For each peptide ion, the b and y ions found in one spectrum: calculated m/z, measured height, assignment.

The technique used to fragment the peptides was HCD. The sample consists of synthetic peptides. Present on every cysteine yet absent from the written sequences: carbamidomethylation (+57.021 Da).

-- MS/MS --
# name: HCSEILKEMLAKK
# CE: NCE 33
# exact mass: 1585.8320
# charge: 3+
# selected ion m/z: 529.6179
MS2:
147.11: 0.910 "y_1"
275.21: 0.250 "y_2"
298.10: 0.560 "b_2"
346.24: 0.200 "y_3"
360.21: 0.040 "y_6²⁺"
385.13: 0.070 "b_3"
424.26: 0.260 "y_7²⁺"
434.72: 0.020 "b_7²⁺"
459.33: 0.160 "y_4"
480.80: 0.120 "y_8²⁺"
499.24: 0.310 "b_8²⁺"
514.17: 0.720 "b_4"
537.34: 0.070 "y_9²⁺"
564.76: 0.150 "b_9²⁺"
590.37: 0.340 "y_5"
621.30: 0.070 "b_10²⁺"
627.26: 1.000 "b_5"
645.38: 0.180 "y_11²⁺"
656.82: 0.070 "b_11²⁺"
719.41: 0.650 "y_6"
720.87: 0.230 "b_12²⁺"
725.39: 0.350 "y_12²⁺"
740.34: 0.780 "b_6"
847.51: 0.390 "y_7"
868.43: 0.100 "b_7"
960.59: 0.100 "y_8"
997.48: 0.020 "b_8"
1128.52: 0.040 "b_9"
1241.60: 0.030 "b_10"
1312.64: 0.050 "b_11"

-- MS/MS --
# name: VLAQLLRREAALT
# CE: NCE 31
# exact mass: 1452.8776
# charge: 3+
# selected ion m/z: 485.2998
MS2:
120.07: 0.070 "y_1"
213.16: 0.060 "b_2"
521.82: 0.010 "y_9²⁺"
575.86: 0.010 "b_10²⁺"
585.85: 0.050 "y_10²⁺"
611.37: 0.120 "b_11²⁺"
621.37: 1.000 "y_11²⁺"
667.92: 0.070 "b_12²⁺"
677.91: 0.510 "y_12²⁺"

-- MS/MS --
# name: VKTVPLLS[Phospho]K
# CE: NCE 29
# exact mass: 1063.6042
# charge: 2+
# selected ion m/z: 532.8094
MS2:
147.11: 0.090 "y_1"
228.17: 1.000 "b_2"
314.11: 0.090 "y_2"
329.22: 0.410 "b_3"
428.29: 0.240 "b_4"
637.33: 0.820 "y_5"
638.42: 0.420 "b_6"
736.40: 0.130 "y_6"
751.51: 0.040 "b_7"
837.45: 0.840 "y_7"
965.54: 0.040 "y_8"

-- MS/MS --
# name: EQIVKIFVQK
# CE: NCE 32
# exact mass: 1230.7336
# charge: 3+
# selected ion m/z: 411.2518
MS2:
147.11: 0.540 "y_1"
258.11: 0.180 "b_2"
261.16: 0.250 "y_4²⁺"
275.17: 0.510 "y_2"
317.70: 0.040 "y_5²⁺"
371.19: 0.060 "b_3"
374.24: 0.570 "y_3"
381.75: 0.480 "y_6²⁺"
431.28: 0.310 "y_7²⁺"
487.82: 0.110 "y_8²⁺"
521.31: 1.000 "y_4"
634.39: 0.900 "y_5"
762.49: 0.580 "y_6"
861.56: 0.150 "y_7"

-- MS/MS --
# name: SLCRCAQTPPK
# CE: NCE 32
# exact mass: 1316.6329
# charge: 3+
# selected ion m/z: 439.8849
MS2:
147.11: 0.080 "y_1"
171.11: 0.060 "y_3²⁺"
201.12: 0.150 "b_2"
244.17: 0.400 "y_2"
339.15: 0.020 "b_5²⁺"
341.22: 1.000 "y_3"
374.67: 0.010 "b_6²⁺"
442.27: 0.150 "y_4"
479.25: 0.070 "y_8²⁺"
517.26: 0.030 "b_4"
537.74: 0.030 "b_9²⁺"
559.27: 0.820 "y_9²⁺"
570.32: 0.020 "y_5"
615.81: 0.080 "y_10²⁺"
641.36: 0.020 "y_6"
677.29: 0.070 "b_5"
748.32: 0.060 "b_6"
801.39: 0.020 "y_7"
876.38: 0.030 "b_7"

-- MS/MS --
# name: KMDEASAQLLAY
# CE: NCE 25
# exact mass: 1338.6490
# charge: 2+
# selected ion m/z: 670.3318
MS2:
182.08: 0.590 "y_1"
253.12: 0.900 "y_2"
260.14: 0.010 "b_2"
366.20: 0.100 "y_3"
367.16: 0.020 "b_7²⁺"
375.17: 0.030 "b_3"
431.19: 0.280 "b_8²⁺"
479.29: 0.040 "y_4"
487.73: 1.000 "b_9²⁺"
504.21: 0.050 "b_4"
544.28: 0.720 "b_10²⁺"
575.25: 0.120 "b_5"
579.79: 0.390 "b_11²⁺"
607.34: 0.020 "y_5"
662.28: 0.060 "b_6"
733.32: 0.080 "b_7"
861.38: 0.500 "b_8"
974.46: 0.940 "b_9"
1087.55: 0.580 "b_10"
1158.58: 0.200 "b_11"

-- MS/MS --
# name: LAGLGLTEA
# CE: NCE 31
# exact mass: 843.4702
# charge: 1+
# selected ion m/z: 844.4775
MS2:
185.13: 0.120 "b_2"
219.10: 0.100 "y_2"
242.15: 0.800 "b_3"
320.15: 0.390 "y_3"
355.23: 0.130 "b_4"
412.26: 1.000 "b_5"
433.23: 0.070 "y_4"
525.34: 0.210 "b_6"
603.33: 0.100 "y_6"
626.39: 0.090 "b_7"
660.36: 0.120 "y_7"

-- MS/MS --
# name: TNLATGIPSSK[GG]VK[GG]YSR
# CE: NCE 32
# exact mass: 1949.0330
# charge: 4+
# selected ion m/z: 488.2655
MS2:
175.12: 0.080 "y_1"
216.10: 0.130 "b_2"
262.15: 0.130 "y_2"
329.18: 0.080 "b_3"
334.18: 0.030 "y_4²⁺"
383.71: 0.020 "y_5²⁺"
400.22: 0.050 "b_4"
425.21: 0.290 "y_3"
427.23: 0.250 "y_9³⁺"
501.27: 0.010 "b_5"
504.78: 0.050 "y_6²⁺"
548.30: 0.110 "y_7²⁺"
558.29: 0.240 "b_6"
591.81: 0.200 "y_8²⁺"
592.82: 0.030 "b_11²⁺"
640.34: 1.000 "y_9²⁺"
667.35: 0.270 "y_4"
671.37: 0.060 "b_7"
766.42: 0.200 "y_5"
768.43: 0.020 "b_8"
855.46: 0.030 "b_9"
1008.56: 0.040 "y_6"
1095.59: 0.090 "y_7"
1182.62: 0.090 "y_8"
1184.63: 0.020 "b_11"

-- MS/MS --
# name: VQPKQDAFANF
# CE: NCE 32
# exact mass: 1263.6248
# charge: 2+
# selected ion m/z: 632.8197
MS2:
166.09: 0.230 "y_1"
228.13: 1.000 "b_2"
280.13: 0.380 "y_2"
351.17: 0.060 "y_3"
384.21: 0.050 "b_7²⁺"
457.74: 0.050 "b_8²⁺"
493.26: 0.010 "b_9²⁺"
498.23: 0.020 "y_4"
519.26: 0.040 "y_9²⁺"
581.34: 0.030 "b_5"
696.37: 0.050 "b_6"
767.40: 0.210 "b_7"
812.36: 0.020 "y_7"
914.47: 0.110 "b_8"
940.45: 0.050 "y_8"
985.51: 0.130 "b_9"
1037.51: 0.830 "y_9"
1099.55: 0.030 "b_10"

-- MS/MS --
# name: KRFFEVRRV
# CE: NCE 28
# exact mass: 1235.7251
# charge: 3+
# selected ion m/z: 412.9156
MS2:
215.65: 0.220 "y_3²⁺"
265.18: 1.000 "y_4²⁺"
274.19: 0.010 "y_2"
403.24: 0.010 "y_6²⁺"
476.77: 0.080 "y_7²⁺"
482.28: 0.020 "b_7²⁺"
579.34: 0.020 "b_4"
708.38: 0.370 "b_5"

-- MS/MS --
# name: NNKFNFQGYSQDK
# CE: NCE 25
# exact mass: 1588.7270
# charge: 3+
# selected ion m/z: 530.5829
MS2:
147.11: 0.020 "y_1"
262.14: 0.020 "y_2"
309.65: 0.010 "b_5²⁺"
320.65: 0.040 "y_5²⁺"
357.19: 0.160 "b_3"
383.19: 0.110 "b_6²⁺"
390.20: 0.030 "y_3"
413.19: 0.030 "y_7²⁺"
447.22: 0.030 "b_7²⁺"
475.73: 0.020 "b_8²⁺"
477.23: 0.220 "y_4"
486.72: 0.020 "y_8²⁺"
504.26: 0.070 "b_4"
543.75: 0.010 "y_9²⁺"
617.28: 0.040 "y_10²⁺"
618.30: 0.180 "b_5"
640.29: 0.140 "y_5"
697.32: 1.000 "y_6"
765.37: 0.150 "b_6"
825.37: 0.110 "y_7"
893.43: 0.020 "b_7"
950.45: 0.030 "b_8"
972.44: 0.040 "y_8"

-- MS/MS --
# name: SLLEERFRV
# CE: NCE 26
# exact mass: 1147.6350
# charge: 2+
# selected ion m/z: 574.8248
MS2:
201.12: 0.630 "b_2"
274.19: 0.080 "y_2"
289.18: 0.580 "y_4²⁺"
314.21: 0.180 "b_3"
353.70: 1.000 "y_5²⁺"
421.26: 0.200 "y_3"
443.25: 0.130 "b_4"
474.77: 0.170 "y_7²⁺"
516.29: 0.900 "b_8²⁺"
531.31: 0.060 "y_8²⁺"
572.29: 0.140 "b_5"
577.36: 0.170 "y_4"
706.40: 0.070 "y_5"
728.39: 0.140 "b_6"
875.46: 0.080 "b_7"
948.53: 0.070 "y_7"

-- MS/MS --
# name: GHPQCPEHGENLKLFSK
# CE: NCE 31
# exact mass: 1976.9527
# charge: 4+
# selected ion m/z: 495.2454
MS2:
147.11: 0.070 "y_1"
195.09: 1.000 "b_2"
234.14: 0.120 "y_2"
381.21: 0.100 "y_3"
391.55: 0.020 "y_10³⁺"
403.67: 0.030 "b_7²⁺"
420.20: 0.020 "b_4"
425.26: 0.010 "y_7²⁺"
466.92: 0.020 "y_12³⁺"
472.20: 0.010 "b_8²⁺"
494.30: 0.130 "y_4"
518.30: 0.080 "y_9²⁺"
520.26: 0.010 "y_13³⁺"
565.23: 0.010 "b_10²⁺"
580.23: 0.060 "b_5"
586.82: 0.170 "y_10²⁺"
595.30: 0.860 "y_15³⁺"
622.25: 0.060 "b_11²⁺"
622.39: 0.050 "y_5"
651.35: 0.020 "y_11²⁺"
678.79: 0.030 "b_12²⁺"
699.87: 0.140 "y_12²⁺"
735.48: 0.010 "y_6"
779.89: 0.200 "y_13²⁺"
806.33: 0.020 "b_7"
843.92: 0.040 "y_14²⁺"
849.52: 0.030 "y_7"
978.56: 0.010 "y_8"
1035.58: 0.060 "y_9"

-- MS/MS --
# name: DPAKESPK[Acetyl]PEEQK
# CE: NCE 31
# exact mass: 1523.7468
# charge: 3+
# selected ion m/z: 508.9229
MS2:
147.11: 0.020 "y_1"
213.09: 0.050 "b_2"
275.17: 0.060 "y_2"
284.12: 0.040 "b_3"
315.66: 0.200 "y_5²⁺"
404.21: 0.050 "y_3"
412.22: 0.040 "b_4"
448.23: 0.060 "b_8²⁺"
449.24: 0.070 "y_7²⁺"
533.26: 0.060 "y_4"
541.26: 0.070 "b_5"
621.32: 0.020 "y_10²⁺"
628.29: 0.220 "b_6"
630.31: 1.000 "y_5"
656.84: 0.060 "y_11²⁺"
725.35: 0.040 "b_7"
800.41: 0.030 "y_6"
895.45: 0.040 "b_8"
897.47: 0.020 "y_7"
984.50: 0.010 "y_8"
1113.54: 0.010 "y_9"